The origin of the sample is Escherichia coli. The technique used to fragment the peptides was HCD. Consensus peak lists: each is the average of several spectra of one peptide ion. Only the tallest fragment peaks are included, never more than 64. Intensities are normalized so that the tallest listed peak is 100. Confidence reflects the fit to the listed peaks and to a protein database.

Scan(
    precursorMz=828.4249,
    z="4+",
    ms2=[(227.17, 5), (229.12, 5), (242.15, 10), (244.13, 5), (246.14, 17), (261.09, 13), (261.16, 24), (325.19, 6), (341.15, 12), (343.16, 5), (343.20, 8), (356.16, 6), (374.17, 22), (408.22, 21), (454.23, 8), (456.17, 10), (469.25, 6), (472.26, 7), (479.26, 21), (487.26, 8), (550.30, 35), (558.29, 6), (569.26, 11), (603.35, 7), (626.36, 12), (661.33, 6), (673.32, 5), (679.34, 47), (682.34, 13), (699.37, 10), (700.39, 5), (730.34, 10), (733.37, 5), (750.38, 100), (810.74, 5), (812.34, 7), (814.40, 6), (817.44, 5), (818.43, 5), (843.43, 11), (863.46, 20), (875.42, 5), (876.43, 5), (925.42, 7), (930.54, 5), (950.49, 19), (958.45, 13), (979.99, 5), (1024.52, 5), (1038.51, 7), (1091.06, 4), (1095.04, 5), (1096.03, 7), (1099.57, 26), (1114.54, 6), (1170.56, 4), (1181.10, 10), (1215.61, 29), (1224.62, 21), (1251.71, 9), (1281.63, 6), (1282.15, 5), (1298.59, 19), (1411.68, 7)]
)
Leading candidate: AGLTFLVDLIKNKHMNADTDYSIAEAAFNK, probability 99%
Mods: none
Calculated mass: 3309.6704 Da
Share of listed intensity explained: 57%
Bonds covered: 13 of 29
Source protein: Maltose/maltodextrin-binding periplasmic protein (malE, P0AEX9)
Marked peaks: 227.17 (int LI); 229.12 (int DL); 242.15 (b3); 244.13 (y2-NH3); 261.16 (y2); 325.19 (b4-H2O); 343.16 (int AEAA); 343.20 (b4); 408.22 (y3); 472.26 (b5-H2O); 479.26 (y4); 550.30 (y5); 603.35 (b6); 679.34 (y6); 750.38 (y7); 817.44 (b8); 818.43 (b8 iso1); 863.46 (y8); 950.49 (y9); 1091.06 (b20-NH3^2+); 1099.57 (b20^2+); 1181.10 (b21^2+); 1215.61 (b22-H2O^2+); 1224.62 (b22^2+)